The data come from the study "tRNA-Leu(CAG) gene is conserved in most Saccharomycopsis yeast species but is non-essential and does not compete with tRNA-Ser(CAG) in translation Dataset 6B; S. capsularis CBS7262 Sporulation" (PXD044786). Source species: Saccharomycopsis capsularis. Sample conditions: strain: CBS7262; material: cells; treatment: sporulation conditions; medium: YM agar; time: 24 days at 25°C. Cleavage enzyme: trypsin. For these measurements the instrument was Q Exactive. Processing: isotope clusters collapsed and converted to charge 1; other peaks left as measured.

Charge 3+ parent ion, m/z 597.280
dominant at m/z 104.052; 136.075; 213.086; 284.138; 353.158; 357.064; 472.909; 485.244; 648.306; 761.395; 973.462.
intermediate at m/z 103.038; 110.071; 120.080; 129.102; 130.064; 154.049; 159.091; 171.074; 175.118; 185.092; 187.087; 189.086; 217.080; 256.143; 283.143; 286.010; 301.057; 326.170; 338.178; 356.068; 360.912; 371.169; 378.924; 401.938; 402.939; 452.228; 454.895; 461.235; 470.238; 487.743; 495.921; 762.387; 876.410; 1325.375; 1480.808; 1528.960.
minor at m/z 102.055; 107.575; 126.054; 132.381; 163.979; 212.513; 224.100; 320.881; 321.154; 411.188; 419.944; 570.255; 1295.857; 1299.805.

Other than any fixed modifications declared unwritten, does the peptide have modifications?
No reportable modification.

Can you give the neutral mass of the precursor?
From (m/z − 1.00728) × 3 we get 1788.818 Da.

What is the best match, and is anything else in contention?
SEPWSVMPDLYFYR [99%]

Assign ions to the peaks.
175.118 = y1, 338.178 = y2, 485.244 = y3, 648.306 = y4, 761.395 = y5, 876.410 = y6, 973.462 = y7, 217.080 = b2, 321.154 = y2-NH3, 189.086 = a2, 185.092 = int. PD-CO, 213.086 = int. PD, 256.143 = int. PW-CO, 284.138 = int. PW, 353.158 = int. PWS-H2O, 371.169 = int. PWS, 102.055 = imm E, 104.052 = imm M, 120.080 = imm F, 136.075 = imm Y, 159.091 = imm W

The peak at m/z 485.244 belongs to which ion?
The ion y3 accounts for m/z 485.244: the last 3 residues (FYR), charge 1+.

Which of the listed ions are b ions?
b2.

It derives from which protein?
Small ribosomal subunit protein uS2 (RPS0, A0AAV5QVG1, Saccharomycopsis crataegensis), residues 192 to 205.

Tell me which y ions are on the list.
y1, y2, y3, y4, y5, y6 and y7.